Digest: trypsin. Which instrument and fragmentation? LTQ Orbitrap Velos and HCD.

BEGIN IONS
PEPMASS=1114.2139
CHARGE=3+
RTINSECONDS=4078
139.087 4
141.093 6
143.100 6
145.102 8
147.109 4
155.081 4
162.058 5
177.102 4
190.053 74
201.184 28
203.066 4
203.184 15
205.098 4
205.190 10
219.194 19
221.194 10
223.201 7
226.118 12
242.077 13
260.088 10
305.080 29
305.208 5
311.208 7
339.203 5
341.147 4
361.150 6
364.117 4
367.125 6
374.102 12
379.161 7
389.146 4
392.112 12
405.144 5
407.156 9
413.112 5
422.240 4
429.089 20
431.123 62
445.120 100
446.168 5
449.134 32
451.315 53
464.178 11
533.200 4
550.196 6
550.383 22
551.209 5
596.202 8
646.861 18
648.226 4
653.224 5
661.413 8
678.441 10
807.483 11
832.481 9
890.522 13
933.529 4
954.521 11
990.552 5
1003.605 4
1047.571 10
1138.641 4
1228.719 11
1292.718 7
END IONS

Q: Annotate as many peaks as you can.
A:
  155.081 internal PG
  162.058 a1
  177.102 internal GF-CO
  190.053 b1
  203.066 internal DS
  205.098 internal GF
  226.118 internal PGA
  242.077 internal DSG-H2O
  260.088 internal DSG
  305.080 b2
  305.208 cleaved tag
  339.203 internal PGAI
  341.147 internal DPGA
  364.117 a3
  374.102 b3-H2O
  392.112 b3
  405.144 internal M[Oxidation]EQ
  407.156 internal DSGF
  431.123 b4-H2O
  449.134 b4
  451.315 y1
  550.383 y2
  596.202 b5
  646.861 y9++
  653.224 b6
  661.413 y3-NH3
  678.441 y3
  807.483 y4
  890.522 y5-CH4SO
  954.521 y5
  1003.605 y6-CH4SO
  1138.641 y7
  1228.719 y9-CH4SO
  1292.718 y9

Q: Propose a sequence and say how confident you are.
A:
#1 [Acetyl]-M[Oxidation]DSGFGSDFGGTGGGK[iTRAQ8plex]LDPGAIM[Oxidation]EQVK[iTRAQ8plex] (confidence 99%)

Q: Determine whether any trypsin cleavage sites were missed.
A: Uncut after K16; total 1.

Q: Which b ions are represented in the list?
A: b1, b2, b3, b4, b5 and b6.